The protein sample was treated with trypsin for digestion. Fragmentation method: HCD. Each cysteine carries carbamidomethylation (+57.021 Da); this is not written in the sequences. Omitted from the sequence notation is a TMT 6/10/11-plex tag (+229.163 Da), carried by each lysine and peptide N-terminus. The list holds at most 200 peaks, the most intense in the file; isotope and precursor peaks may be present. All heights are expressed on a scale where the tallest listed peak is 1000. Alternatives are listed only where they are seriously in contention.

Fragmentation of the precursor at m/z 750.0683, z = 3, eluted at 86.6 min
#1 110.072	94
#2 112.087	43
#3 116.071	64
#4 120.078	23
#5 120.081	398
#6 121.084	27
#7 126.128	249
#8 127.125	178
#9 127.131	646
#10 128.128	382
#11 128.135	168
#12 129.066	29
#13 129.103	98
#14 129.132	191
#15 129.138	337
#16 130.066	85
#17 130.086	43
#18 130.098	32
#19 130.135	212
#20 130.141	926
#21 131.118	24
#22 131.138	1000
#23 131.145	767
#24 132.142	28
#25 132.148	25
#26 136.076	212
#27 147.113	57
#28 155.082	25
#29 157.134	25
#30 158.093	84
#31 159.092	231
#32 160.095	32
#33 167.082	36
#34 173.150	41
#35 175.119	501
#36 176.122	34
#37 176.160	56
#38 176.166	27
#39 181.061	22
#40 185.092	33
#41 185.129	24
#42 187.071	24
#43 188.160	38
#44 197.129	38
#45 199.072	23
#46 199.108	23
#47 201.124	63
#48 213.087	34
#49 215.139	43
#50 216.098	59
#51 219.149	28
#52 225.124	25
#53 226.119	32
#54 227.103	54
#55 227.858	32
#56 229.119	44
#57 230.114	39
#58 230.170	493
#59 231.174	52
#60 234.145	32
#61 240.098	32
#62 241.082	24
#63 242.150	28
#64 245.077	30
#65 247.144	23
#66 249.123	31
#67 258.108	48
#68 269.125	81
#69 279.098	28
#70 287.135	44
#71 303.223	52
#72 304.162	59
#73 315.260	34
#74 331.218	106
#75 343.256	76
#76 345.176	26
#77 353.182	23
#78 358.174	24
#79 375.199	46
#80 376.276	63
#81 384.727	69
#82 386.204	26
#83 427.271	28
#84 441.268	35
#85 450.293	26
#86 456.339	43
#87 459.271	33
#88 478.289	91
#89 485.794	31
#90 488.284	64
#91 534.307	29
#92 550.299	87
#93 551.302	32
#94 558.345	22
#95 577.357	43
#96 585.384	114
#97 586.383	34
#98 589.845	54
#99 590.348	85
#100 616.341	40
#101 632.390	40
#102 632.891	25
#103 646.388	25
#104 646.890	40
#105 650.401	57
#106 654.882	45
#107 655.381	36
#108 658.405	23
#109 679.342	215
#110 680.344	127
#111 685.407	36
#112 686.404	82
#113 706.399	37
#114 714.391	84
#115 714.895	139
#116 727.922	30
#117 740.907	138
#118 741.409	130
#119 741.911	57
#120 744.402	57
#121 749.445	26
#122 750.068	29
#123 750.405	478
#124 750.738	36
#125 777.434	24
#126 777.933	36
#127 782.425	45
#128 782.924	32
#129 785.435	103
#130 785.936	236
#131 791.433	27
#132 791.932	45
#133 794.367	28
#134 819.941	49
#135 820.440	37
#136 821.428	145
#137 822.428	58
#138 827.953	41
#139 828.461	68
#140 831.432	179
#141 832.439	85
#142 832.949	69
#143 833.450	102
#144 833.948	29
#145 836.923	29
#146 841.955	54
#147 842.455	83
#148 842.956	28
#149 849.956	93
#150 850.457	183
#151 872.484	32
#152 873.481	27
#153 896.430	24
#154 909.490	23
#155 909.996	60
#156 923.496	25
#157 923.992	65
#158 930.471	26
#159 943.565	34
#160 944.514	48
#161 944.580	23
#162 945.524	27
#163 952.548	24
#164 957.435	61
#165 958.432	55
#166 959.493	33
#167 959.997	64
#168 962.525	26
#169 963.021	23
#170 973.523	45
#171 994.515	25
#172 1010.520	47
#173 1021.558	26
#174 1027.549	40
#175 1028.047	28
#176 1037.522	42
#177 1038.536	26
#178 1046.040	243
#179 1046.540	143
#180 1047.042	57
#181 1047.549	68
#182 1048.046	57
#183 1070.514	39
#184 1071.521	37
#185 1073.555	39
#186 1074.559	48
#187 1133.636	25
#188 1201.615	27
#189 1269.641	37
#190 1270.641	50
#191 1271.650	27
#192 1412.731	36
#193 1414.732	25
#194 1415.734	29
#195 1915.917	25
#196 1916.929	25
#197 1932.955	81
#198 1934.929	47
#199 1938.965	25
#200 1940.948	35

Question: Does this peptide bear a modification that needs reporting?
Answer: Modifications to report: none.

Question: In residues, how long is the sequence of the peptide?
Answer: Residue count: 14.

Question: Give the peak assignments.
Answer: 131.138 [reporter ion], 130.141 [reporter ion], 131.145 [reporter ion], 127.131 [reporter ion], 175.119 [y1], 230.170 [cleaved tag], 120.081 [immonium F], 128.128 [reporter ion], 129.138 [reporter ion], 126.128 [reporter ion], 679.342 [y5], 130.135 [reporter ion], 136.076 [immonium Y], 129.132 [reporter ion], 850.457 [b10²⁺ 13C], 127.125 [reporter ion], 128.135 [reporter ion], 821.428 [b5], 714.895 [y9²⁺ 13C], 680.344 [y5 13C], 331.218 [b1], 785.435 [b9²⁺], 849.956 [b10²⁺], 478.289 [b2], 550.299 [y4], 714.391 [y9²⁺], 158.093 [y1-NH3], 959.997 [y13²⁺ 13C], 957.435 [y7], 304.162 [y2], 822.428 [b5 13C], 744.402 [precursor-NH3³⁺], 958.432 [y7 13C], 589.845 [b6²⁺], 231.174 [cleaved tag 13C], 303.223 [a1], 287.135 [y2-NH3], 577.357 [b3], 112.087 [immonium R-NH3], 1070.514 [y8], 706.399 [b4], 1071.521 [y8 13C], 176.122 [y1 13C], 959.493 [y13²⁺], 551.302 [y4 13C], 727.922 [b8²⁺], 750.068 [precursor³⁺], 132.142 [reporter ion 13C], 794.367 [y6], 121.084 [immonium F 13C], 450.293 [a2], 749.445 [int(DKIY)], 386.204 [y3-NH3], 923.496 [b11²⁺], 132.148 [reporter ion 13C], 646.388 [b7²⁺]

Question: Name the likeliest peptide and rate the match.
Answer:
1) TFVEDKIYDEFVER, 99%

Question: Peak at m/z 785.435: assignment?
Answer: The peak at m/z 785.435 is assigned to b9²⁺, which represents the first 9 residues (TFVEDKIYD), charge 2+.